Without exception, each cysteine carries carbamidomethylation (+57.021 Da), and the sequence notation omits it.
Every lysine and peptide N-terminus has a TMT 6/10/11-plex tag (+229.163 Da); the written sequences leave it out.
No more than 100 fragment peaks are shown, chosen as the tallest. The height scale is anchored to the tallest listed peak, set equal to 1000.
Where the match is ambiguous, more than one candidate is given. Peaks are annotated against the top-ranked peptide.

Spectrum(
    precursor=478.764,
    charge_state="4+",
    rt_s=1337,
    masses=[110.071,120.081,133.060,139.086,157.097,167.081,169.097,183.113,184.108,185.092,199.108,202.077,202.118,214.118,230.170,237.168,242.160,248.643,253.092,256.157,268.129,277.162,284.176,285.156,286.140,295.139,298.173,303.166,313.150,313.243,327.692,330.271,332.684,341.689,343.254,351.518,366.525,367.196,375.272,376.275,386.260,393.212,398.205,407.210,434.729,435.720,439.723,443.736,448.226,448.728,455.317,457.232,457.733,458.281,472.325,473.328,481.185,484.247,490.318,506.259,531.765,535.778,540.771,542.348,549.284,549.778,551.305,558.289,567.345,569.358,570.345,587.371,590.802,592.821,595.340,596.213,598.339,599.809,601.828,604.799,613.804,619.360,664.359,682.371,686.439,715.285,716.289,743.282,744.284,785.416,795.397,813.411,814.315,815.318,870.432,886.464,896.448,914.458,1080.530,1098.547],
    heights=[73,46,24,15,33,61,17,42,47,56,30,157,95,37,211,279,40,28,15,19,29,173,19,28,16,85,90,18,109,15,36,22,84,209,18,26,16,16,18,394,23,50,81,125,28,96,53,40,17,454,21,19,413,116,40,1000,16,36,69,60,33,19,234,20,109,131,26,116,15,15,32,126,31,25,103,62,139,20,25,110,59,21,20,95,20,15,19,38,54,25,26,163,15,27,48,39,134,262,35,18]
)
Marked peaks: y1 +K = 376.28, y2 +P = 473.33, y2²⁺ = 237.17, y3 +N = 587.37, y4 +V = 686.44, b1 +I = 343.25, b2 +D = 458.28, b3 +H = 595.34, b3²⁺ = 298.17, b4 +S = 682.37, b4²⁺ = 341.69, b5 +M = 813.41, b5²⁺ = 407.21, b6 +T = 914.46, b6²⁺ = 457.73, b7²⁺ +P = 506.26, b8 +S = 1098.55, b8²⁺ = 549.78, b9²⁺ +Q = 613.80, y2-H2O = 455.32, y3-H2O = 569.36, y3-NH3 = 570.35, b4-H2O = 664.36, b4-H2O²⁺ = 332.68, b5-H2O = 795.40, b5-H2O²⁺ = 398.21, b6-H2O = 896.45, b6-H2O²⁺ = 448.73, b8-H2O = 1080.53, b8-H2O²⁺ = 540.77, b9-H2O²⁺ = 604.80, a3 = 567.35, a5 = 785.42, a6 = 886.46, internal PS-CO = 157.10, internal PS-H2O = 167.08, internal PS = 185.09, internal TP = 199.11, internal VN = 214.12, internal DH = 253.09, internal TPS-H2O = 268.13, internal TPS = 286.14, internal PSQ-H2O = 295.14, internal PSQ = 313.15, Imm-H = 110.07, whole tag = 230.17
Peptide matches:
* IDHSMTPSQVNPK | 0.99
Elemental formula: C77[13C]8H140N20[15N]2O25S | Explained intensity: 72% | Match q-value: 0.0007 | Protein match: Type 1 glutamine amidotransferase domain-containing protein (EU348_15610, A0A411DU44) | Neutral mass: 1911.027 Da | Order not fixed by the main ion series: none

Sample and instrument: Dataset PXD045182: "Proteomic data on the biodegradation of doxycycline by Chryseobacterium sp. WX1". Organism: Chryseobacterium sp. P567. Sample details: strain: WX1; material: cells; time: 24 h; medium: doxycycline degradation medium. Protease: trypsin. The fragmentation method was HCD, and the measurements were made on Orbitrap Exploris 480.